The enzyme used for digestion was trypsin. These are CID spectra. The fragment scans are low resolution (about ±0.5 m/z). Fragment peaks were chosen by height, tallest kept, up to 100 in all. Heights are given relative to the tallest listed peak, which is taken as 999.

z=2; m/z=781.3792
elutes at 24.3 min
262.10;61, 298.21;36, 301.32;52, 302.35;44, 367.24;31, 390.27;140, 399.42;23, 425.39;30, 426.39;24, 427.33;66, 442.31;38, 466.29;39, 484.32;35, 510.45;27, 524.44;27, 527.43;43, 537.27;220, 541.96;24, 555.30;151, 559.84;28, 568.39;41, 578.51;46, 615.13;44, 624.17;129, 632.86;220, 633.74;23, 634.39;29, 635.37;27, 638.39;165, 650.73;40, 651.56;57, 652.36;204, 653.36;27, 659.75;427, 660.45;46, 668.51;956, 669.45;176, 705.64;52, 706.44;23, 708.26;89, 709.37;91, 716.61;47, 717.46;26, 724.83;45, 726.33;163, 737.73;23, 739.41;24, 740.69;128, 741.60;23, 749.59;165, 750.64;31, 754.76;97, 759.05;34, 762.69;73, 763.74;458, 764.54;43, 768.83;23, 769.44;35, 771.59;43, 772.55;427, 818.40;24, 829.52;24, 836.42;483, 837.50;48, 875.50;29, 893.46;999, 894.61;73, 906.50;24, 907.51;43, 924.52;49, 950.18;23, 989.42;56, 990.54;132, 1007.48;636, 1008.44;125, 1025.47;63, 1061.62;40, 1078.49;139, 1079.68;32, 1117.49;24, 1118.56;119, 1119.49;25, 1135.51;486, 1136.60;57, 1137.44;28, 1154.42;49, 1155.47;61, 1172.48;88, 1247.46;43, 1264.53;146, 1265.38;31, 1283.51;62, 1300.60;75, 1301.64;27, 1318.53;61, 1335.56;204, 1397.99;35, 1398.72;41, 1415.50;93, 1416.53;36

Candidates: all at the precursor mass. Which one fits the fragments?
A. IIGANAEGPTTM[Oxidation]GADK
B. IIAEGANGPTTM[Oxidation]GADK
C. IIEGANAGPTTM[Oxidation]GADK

B, i.e. IIAEGANGPTTM[Oxidation]GADK. The b and y ions that match come to 17 for A, 27 for B and 19 for C.

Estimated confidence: 99%
Peak identities:
* 262.10 = y2
* 390.27 = y4
* 537.27 = y5
* 638.39 = y6
* 739.41 = y7
* 836.42 = y8
* 893.46 = y9
* 1007.48 = y10
* 1078.49 = y11
* 1135.51 = y12
* 1264.53 = y13
* 632.86 = y13++
* 1335.56 = y14
* 668.51 = y14++
* 724.83 = y15++
* 298.21 = b3
* 427.33 = b4
* 484.32 = b5
* 555.30 = b6
* 726.33 = b8
* 924.52 = b10
* 1025.47 = b11
* 1172.48 = b12
* 1300.60 = b14
* 818.40 = y8-H2O
* 875.50 = y9-H2O
* 989.42 = y10-H2O
* 990.54 = y10-NH3
* 1117.49 = y12-H2O
* 1118.56 = y12-NH3
* 466.29 = b5-H2O
* 652.36 = b7-NH3
* 709.37 = b8-NH3
* 906.50 = b10-H2O
* 907.51 = b10-NH3
* 1155.47 = b12-NH3
* 1398.72 = b15-NH3
* 527.43 = a6
* 772.55 = prec-H2O++
* 653.36 = b7-NH3 isotope
* 837.50 = y8 isotope
* 894.61 = y9 isotope
* 1008.44 = y10 isotope
* 1079.68 = y11 isotope
* 1119.49 = y12-NH3 isotope
* 1136.60 = y12 isotope
* 1265.38 = y13 isotope
* 1301.64 = b14 isotope